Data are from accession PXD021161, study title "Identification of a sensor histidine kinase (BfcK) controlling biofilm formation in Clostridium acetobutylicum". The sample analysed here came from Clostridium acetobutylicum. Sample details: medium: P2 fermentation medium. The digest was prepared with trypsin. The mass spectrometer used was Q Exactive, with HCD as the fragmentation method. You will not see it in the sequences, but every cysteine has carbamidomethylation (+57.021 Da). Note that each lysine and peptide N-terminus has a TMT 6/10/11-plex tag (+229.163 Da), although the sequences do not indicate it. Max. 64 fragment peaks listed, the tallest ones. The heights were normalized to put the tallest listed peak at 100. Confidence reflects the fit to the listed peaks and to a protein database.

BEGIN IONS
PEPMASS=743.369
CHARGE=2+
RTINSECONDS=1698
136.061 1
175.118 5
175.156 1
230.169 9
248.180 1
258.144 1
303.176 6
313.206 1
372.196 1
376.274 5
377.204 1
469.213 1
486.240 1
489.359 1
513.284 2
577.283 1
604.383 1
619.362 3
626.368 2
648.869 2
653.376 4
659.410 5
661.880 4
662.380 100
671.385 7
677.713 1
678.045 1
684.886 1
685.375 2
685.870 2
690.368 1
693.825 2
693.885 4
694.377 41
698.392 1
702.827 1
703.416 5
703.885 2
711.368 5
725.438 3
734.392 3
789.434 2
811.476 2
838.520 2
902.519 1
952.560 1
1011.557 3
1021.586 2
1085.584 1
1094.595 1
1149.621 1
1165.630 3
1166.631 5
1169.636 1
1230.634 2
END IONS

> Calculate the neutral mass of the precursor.
The neutral mass is 1484.723 Da, from (m/z − 1.00728) × 2.

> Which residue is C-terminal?
Arginine, R.

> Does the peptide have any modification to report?
Yes, this peptide has oxidation on M1 and phosphorylation on S8.

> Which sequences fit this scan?
1. M(+15.99)AELVLNS(+79.97)QR - 0.99

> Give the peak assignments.
y1 at 175.118, tag ion at 230.169, y2 at 303.176, y3-H3PO4 at 372.196, b1 at 377.204, y4-H3PO4 at 486.240, b3-CH4SO at 513.284, b3 at 577.283, b4-CH4SO at 626.368, b4 at 690.368, prec-H3PO4++ at 694.377, y6-H3PO4 at 698.392, prec-CH4SO++ at 711.368, b5-CH4SO at 725.438, b5 at 789.434, y7-H3PO4 at 811.476, b6-CH4SO at 838.520, b6 at 902.519, b7-CH4SO at 952.560, y9-H3PO4 at 1011.557, b8-H3PO4 at 1085.584

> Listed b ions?
b1, b3, b4, b5 and b6.